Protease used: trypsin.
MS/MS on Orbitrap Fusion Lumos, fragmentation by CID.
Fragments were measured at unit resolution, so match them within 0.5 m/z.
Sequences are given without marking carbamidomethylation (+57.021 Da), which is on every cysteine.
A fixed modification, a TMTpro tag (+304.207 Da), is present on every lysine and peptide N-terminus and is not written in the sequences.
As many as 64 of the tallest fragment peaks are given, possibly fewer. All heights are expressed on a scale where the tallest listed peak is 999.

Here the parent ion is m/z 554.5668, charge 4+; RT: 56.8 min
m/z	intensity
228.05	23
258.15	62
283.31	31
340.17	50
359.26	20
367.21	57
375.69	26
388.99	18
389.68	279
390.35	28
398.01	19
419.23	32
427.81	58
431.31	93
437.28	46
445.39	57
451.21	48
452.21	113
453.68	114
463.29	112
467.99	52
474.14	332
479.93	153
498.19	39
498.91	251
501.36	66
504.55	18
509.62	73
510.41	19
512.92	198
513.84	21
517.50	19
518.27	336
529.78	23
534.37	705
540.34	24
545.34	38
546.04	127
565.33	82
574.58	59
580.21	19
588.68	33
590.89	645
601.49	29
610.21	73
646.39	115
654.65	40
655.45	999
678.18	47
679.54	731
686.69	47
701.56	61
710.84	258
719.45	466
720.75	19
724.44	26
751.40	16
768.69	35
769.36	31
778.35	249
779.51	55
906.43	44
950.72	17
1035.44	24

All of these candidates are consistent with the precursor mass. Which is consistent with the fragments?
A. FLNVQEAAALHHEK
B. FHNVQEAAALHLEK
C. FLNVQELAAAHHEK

Option: C; peptide: FLNVQELAAAHHEK. Matches (b and y ions) = 19 for A, 9 for B and 22 for C.

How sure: confident, 99%
Ions assigned:
ion	m/z
b4^2	389.68
y1	451.21
b1	452.21
b5^2	453.68
y5^2	463.29
y10^3	479.93
y6^2	498.91
y11^3	512.92
b6^2	518.27
y7^2	534.37
b12^3	546.04
b2	565.33
y8^2	590.89
y9^2	655.45
b3	679.54
y10-NH3^2 or y10-H2O^2	710.84
y10^2	719.45
b4	778.35
b4 13C	779.51
b5	906.43
b6	1035.44